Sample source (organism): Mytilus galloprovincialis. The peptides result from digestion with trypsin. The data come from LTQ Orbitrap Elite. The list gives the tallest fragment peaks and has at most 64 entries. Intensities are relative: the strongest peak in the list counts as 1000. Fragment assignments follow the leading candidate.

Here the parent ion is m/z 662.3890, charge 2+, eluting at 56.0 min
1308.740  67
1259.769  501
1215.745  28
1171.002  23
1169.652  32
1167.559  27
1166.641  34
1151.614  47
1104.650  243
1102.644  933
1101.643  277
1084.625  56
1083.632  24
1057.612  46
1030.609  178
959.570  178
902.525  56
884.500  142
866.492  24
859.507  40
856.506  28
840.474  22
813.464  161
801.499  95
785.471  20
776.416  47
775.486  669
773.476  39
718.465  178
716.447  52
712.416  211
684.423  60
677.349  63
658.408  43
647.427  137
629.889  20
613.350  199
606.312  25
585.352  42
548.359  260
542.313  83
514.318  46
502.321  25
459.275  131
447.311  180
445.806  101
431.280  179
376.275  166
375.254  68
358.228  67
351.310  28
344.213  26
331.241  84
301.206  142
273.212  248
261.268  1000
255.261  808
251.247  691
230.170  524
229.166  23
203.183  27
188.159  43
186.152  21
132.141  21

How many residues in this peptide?
Peptide length = 9 residues.

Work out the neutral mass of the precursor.
That works out to 1322.763 Da: (m/z − 1.00728) × 2.

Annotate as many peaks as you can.
y1 376.275, y2 447.311, y3 548.359, y4 647.427, y5 718.465, b1 301.206, b2 358.228, b3 459.275, b4 606.312, b5 677.349, b6 776.416, y6-CH4SO 801.499, y8-CH4SO 959.570, b4-CH4SO 542.313, b5-CH4SO 613.350, b6-CH4SO 712.416, b7-CH4SO 813.464, b8-CH4SO 884.500, a1 273.212, a3 431.280, whole tag 230.170

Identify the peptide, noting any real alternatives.
(tmt)-AGTM(ox)AVTAK(tmt)
How sure: firm
Competing matches: none in contention

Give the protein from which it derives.
Uncharacterized protein (MGAL_10B052495, A0A8B6EM75), residues 107 to 115.

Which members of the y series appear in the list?
y1, y2, y3, y4 and y5.

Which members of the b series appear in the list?
b1, b2, b3, b4, b5 and b6.